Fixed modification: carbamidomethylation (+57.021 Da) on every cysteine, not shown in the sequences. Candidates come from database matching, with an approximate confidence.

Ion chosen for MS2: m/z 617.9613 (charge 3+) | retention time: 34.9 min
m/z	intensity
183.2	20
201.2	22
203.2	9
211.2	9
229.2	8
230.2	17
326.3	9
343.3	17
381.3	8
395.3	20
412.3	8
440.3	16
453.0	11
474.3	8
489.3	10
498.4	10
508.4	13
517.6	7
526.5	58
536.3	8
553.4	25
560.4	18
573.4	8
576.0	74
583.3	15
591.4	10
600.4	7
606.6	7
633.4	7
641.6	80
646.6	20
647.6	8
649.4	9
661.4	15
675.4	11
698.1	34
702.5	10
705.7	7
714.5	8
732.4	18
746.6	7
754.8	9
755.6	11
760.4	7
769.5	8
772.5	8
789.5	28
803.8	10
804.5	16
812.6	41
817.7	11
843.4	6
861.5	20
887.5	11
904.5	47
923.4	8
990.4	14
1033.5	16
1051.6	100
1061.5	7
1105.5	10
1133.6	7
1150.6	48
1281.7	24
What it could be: {"EVDNLMVFDNDAWRK": "99%"}
Calculated monoisotopic mass: 1850.8621 Da
Intensity explained: 64%
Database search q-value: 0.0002
Fragment ions:
a2	201.2
b2-H2O	211.2
b2	229.2
y6^2	395.3
b4-H2O	440.3
y7^2	453.0
y3	489.3
y8^2	526.5
b5-H2O	553.4
y4	560.4
y9^2	576.0
y10^2	641.6
y5	675.4
y11^2	698.1
y12^2	754.8
y6-NH3	772.5
y6	789.5
y13^2	812.6
y7-NH3	887.5
y7	904.5
y8-H2O	1033.5
y8	1051.6
y9-NH3	1133.6
y9	1150.6
y10	1281.7

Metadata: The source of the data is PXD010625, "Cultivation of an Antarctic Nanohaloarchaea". Experimental condition: run type: fraction series; organism: Candidatus Nanohaloarchaeum antarcticus with Halorubrum lacusprofundi (enrichment co-culture); material: cells (whole cell protein extract); extract: SDS-PAGE gel slice, in-gel trypsin digest; fraction: gel slice 52-95 kDa. Digestion was done with trypsin. Spectrometer: Orbitrap Fusion Lumos. Fragment m/z values are accurate only to about 0.5.